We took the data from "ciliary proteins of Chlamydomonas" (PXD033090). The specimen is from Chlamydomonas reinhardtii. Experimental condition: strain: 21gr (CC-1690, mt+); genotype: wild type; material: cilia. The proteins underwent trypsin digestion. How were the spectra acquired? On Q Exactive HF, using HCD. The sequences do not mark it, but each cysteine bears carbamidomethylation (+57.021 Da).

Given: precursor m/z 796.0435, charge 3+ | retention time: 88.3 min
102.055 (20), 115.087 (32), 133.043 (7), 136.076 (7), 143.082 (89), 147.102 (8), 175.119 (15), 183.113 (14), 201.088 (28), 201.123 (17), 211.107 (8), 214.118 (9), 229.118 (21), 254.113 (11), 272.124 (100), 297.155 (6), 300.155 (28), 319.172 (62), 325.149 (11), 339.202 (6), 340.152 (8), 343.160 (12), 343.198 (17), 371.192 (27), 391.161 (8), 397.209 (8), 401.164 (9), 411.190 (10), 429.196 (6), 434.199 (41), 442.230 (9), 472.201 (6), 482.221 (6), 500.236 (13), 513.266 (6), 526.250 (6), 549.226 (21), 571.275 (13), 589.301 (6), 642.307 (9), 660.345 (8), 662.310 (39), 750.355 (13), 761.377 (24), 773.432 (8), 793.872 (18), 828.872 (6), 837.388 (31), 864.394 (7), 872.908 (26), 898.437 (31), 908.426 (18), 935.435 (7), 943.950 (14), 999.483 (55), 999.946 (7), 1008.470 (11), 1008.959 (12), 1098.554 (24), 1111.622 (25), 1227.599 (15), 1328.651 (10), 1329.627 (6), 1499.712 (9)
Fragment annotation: 175.119 = y1 +R; 319.172 = y3 +GS; 434.199 = y4 +D; 549.226 = y5 +D; 662.310 = y6 +L; 761.377 = y7 +V; 898.437 = y8 +H; 999.483 = y9 +T; 1098.554 = y10 +V; 1227.599 = y11 +E; 1328.651 = y12 +T; 1499.712 = y14 +GN; 750.355 = y14++; 793.872 = y15++ +S; 837.388 = y16++ +S; 872.908 = y17++ +A; 908.426 = y18++ +A; 943.950 = y19++ +A; 1008.470 = y20++ +E; 143.082 = b2 +AA; 272.124 = b3 +E; 371.192 = b4 +V; 500.236 = b5 +E; 571.275 = b6 +A; 642.307 = b7 +A; 828.872 = y16-NH3++; 864.394 = y17-NH3++; 935.435 = y19-NH3++; 999.946 = y20-NH3++; 254.113 = b3-H2O; 482.221 = b5-H2O; 115.087 = a2; 343.198 = a4; 183.113 = int VT-H2O; 201.088 = int AE; 201.123 = int VT; 211.107 = int EV-H2O; 214.118 = int AAA; 229.118 = int EV; 300.155 = int AEV; 343.160 = int EAAA; 401.164 = int LDDG; 429.196 = int AEVE; 102.055 = Imm-E
What it could be:
- AAEVEAAASSGNTEVTHVLDDGSR, probability 0.99
Formula: C96H156N30O41 | Monoisotopic mass: 2385.1044 Da | Error: +1.8 ppm | Backbone bonds with an ion: 20 of 23 | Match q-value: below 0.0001 | Protein: ABC transporter domain-containing protein (CHLRE_14g613950v5, A0A2K3CXF3) | Residues: 870-893 | Species: Chlamydomonas reinhardtii | Precursor neutral mass: 2385.109 Da